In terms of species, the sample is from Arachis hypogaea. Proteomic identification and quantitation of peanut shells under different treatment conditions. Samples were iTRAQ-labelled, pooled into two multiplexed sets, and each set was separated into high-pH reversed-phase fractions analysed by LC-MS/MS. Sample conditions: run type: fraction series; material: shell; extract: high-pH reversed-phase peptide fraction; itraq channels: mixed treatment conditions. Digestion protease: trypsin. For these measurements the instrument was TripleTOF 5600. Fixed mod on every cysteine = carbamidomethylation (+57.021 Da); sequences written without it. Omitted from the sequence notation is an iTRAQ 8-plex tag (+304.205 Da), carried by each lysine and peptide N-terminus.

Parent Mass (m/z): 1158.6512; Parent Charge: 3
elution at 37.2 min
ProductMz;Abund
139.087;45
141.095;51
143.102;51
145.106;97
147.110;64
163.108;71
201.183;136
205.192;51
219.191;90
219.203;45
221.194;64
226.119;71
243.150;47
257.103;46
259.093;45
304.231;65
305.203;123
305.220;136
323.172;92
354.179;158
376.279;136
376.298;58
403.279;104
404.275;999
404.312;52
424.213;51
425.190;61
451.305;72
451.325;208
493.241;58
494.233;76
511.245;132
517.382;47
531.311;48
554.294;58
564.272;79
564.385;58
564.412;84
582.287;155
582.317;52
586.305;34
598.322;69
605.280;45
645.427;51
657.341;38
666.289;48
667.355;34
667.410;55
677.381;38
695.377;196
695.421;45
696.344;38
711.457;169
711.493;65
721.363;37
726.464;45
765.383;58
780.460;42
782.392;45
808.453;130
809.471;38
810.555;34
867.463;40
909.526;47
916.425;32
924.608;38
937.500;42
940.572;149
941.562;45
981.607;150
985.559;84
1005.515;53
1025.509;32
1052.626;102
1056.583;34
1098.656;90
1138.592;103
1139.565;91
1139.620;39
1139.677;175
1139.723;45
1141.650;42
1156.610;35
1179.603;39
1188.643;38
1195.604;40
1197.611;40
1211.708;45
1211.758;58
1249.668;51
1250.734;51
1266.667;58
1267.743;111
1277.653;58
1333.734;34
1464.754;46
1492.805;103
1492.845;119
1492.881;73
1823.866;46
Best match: VPPQTSAIITNDGVGINPQQSAGNVFLK, 90%
Chemical formula: C140[13C]14H253N41[15N]2O47
Precursor mass error: +5.1 ppm
Cleavages seen: 13 of 27
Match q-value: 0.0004
Residues whose order the peaks leave open: P2-A7, T10-N17, P18-Q19, G23-N24
Identified fragments: 451.33 y1 | 564.41 y2 | 711.46 y3 | 810.56 y4 | 981.61 y6 | 1052.63 y7 | 1139.68 y8 | 1267.74 y9 | 1492.85 y11 | 1188.64 y20++ | 404.28 b1 | 985.56 b7 | 1098.66 b8 | 1211.71 b9 | 809.47 b5-H2O | 376.28 a1 | 323.17 internal PPQ | 354.18 internal PQQ | 582.29 internal PPQTSA | 598.32 internal PQTSAI